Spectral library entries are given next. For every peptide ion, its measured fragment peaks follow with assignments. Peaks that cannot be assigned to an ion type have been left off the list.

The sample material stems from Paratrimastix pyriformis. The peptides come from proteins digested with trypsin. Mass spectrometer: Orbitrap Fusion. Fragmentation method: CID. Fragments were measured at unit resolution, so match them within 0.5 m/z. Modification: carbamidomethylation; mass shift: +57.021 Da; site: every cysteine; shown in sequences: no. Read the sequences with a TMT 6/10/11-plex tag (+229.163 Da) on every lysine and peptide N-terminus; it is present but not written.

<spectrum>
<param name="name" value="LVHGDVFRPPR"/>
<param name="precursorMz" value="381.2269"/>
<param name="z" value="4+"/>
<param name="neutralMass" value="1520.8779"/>
<peaks>
<peak Mz="472.41" RelativeIntensity="100" label="y8^2"/>
<peak Mz="442.37" RelativeIntensity="43" label="b2"/>
<peak Mz="360.97" RelativeIntensity="29" label="y9^3"/>
<peak Mz="290.39" RelativeIntensity="17" label="b3^2"/>
<peak Mz="443.71" RelativeIntensity="12" label="y7^2"/>
<peak Mz="386.26" RelativeIntensity="11" label="y6^2"/>
<peak Mz="343.34" RelativeIntensity="10" label="b1"/>
<peak Mz="540.84" RelativeIntensity="9" label="y9^2"/>
<peak Mz="369.29" RelativeIntensity="9" label="y3"/>
<peak Mz="376.34" RelativeIntensity="9" label="b5^2"/>
<peak Mz="425.80" RelativeIntensity="4" label="b6^2"/>
<peak Mz="175.20" RelativeIntensity="3" label="y1"/>
<peak Mz="370.39" RelativeIntensity="3" label="y3+i"/>
<peak Mz="318.85" RelativeIntensity="3" label="b4^2"/>
<peak Mz="414.36" RelativeIntensity="2" label="a2"/>
</peaks>
</spectrum>
Probability correct: 99%

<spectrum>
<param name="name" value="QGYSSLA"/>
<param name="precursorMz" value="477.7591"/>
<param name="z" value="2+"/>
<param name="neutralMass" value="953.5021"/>
<peaks>
<peak Mz="468.66" RelativeIntensity="100" label="prec-H2O^2"/>
<peak Mz="752.32" RelativeIntensity="89" label="b5"/>
<peak Mz="734.27" RelativeIntensity="44" label="b5-H2O"/>
<peak Mz="203.20" RelativeIntensity="22" label="y2"/>
<peak Mz="578.29" RelativeIntensity="20" label="b3"/>
<peak Mz="665.37" RelativeIntensity="16" label="b4"/>
<peak Mz="415.12" RelativeIntensity="15" label="b2"/>
<peak Mz="753.24" RelativeIntensity="5" label="b5+i"/>
</peaks>
</spectrum>
Probability correct: 95%

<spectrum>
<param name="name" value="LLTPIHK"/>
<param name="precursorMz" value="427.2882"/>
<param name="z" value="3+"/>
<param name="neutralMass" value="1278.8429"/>
<peaks>
<peak Mz="257.29" RelativeIntensity="100" label="y2^2"/>
<peak Mz="513.35" RelativeIntensity="82" label="y2"/>
<peak Mz="557.55" RelativeIntensity="57" label="b3"/>
<peak Mz="376.34" RelativeIntensity="56" label="y1"/>
<peak Mz="421.38" RelativeIntensity="46" label="prec-H2O^3"/>
<peak Mz="767.56" RelativeIntensity="46" label="b5"/>
<peak Mz="539.38" RelativeIntensity="25" label="b3-H2O"/>
<peak Mz="412.71" RelativeIntensity="19" label="y5^2"/>
<peak Mz="362.37" RelativeIntensity="17" label="y4^2"/>
<peak Mz="318.82" RelativeIntensity="16" label="b4-H2O^2"/>
<peak Mz="452.86" RelativeIntensity="14" label="b6^2"/>
<peak Mz="768.72" RelativeIntensity="8" label="b5+i"/>
<peak Mz="456.34" RelativeIntensity="6" label="b2"/>
<peak Mz="514.45" RelativeIntensity="6" label="y2+i"/>
<peak Mz="626.39" RelativeIntensity="6" label="y3"/>
<peak Mz="377.31" RelativeIntensity="5" label="y1+i"/>
<peak Mz="327.88" RelativeIntensity="5" label="b4^2"/>
<peak Mz="723.43" RelativeIntensity="3" label="y4"/>
<peak Mz="495.35" RelativeIntensity="3" label="y2-H2O"/>
<peak Mz="343.35" RelativeIntensity="2" label="b1"/>
<peak Mz="457.30" RelativeIntensity="1" label="b2+i"/>
</peaks>
</spectrum>
Probability correct: 99%

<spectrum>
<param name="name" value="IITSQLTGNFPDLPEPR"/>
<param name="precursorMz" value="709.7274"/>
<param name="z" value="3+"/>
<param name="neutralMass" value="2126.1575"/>
<peaks>
<peak Mz="653.11" RelativeIntensity="100" label="b10^2"/>
<peak Mz="823.42" RelativeIntensity="40" label="y7"/>
<peak Mz="824.57" RelativeIntensity="23" label="y7+i"/>
<peak Mz="498.30" RelativeIntensity="20" label="y4"/>
<peak Mz="815.77" RelativeIntensity="16" label="b13^2"/>
<peak Mz="644.38" RelativeIntensity="12" label="b4"/>
<peak Mz="494.04" RelativeIntensity="11" label="b7^2"/>
<peak Mz="412.45" RelativeIntensity="9" label="y7^2"/>
<peak Mz="885.62" RelativeIntensity="7" label="b6"/>
<peak Mz="485.84" RelativeIntensity="6" label="y8^2"/>
<peak Mz="772.44" RelativeIntensity="6" label="b5"/>
<peak Mz="272.19" RelativeIntensity="6" label="y2"/>
<peak Mz="499.30" RelativeIntensity="6" label="y4+i"/>
<peak Mz="579.50" RelativeIntensity="6" label="b9^2"/>
<peak Mz="571.24" RelativeIntensity="5" label="y10^2"/>
<peak Mz="622.03" RelativeIntensity="4" label="y11^2"/>
<peak Mz="1304.88" RelativeIntensity="4" label="b10"/>
<peak Mz="1305.89" RelativeIntensity="4" label="b10+i"/>
<peak Mz="611.32" RelativeIntensity="4" label="y5"/>
<peak Mz="970.48" RelativeIntensity="3" label="y8"/>
<peak Mz="557.24" RelativeIntensity="3" label="b3"/>
<peak Mz="773.58" RelativeIntensity="3" label="b5+i"/>
<peak Mz="1141.66" RelativeIntensity="3" label="y10"/>
<peak Mz="456.42" RelativeIntensity="3" label="b2"/>
<peak Mz="1142.79" RelativeIntensity="2" label="y10+i"/>
<peak Mz="1157.77" RelativeIntensity="2" label="b9"/>
<peak Mz="886.72" RelativeIntensity="2" label="b6+i"/>
<peak Mz="1158.78" RelativeIntensity="2" label="b9+i"/>
<peak Mz="612.33" RelativeIntensity="1" label="y5+i"/>
<peak Mz="1242.65" RelativeIntensity="1" label="y11"/>
<peak Mz="457.28" RelativeIntensity="1" label="b2+i"/>
</peaks>
</spectrum>
Probability correct: 99%

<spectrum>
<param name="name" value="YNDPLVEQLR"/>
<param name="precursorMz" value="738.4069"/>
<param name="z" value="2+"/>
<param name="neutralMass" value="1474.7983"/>
<peaks>
<peak Mz="854.57" RelativeIntensity="100" label="y7"/>
<peak Mz="622.29" RelativeIntensity="86" label="b3"/>
<peak Mz="623.26" RelativeIntensity="9" label="b3+i"/>
<peak Mz="1060.63" RelativeIntensity="8" label="b7"/>
<peak Mz="931.52" RelativeIntensity="8" label="b6"/>
<peak Mz="832.46" RelativeIntensity="5" label="b5"/>
<peak Mz="416.40" RelativeIntensity="5" label="y3"/>
<peak Mz="1083.66" RelativeIntensity="5" label="y9"/>
<peak Mz="1301.89" RelativeIntensity="3" label="b9"/>
<peak Mz="393.22" RelativeIntensity="3" label="b1"/>
<peak Mz="1188.72" RelativeIntensity="3" label="b8"/>
<peak Mz="605.33" RelativeIntensity="2" label="b3-NH3"/>
</peaks>
</spectrum>
Probability correct: 99%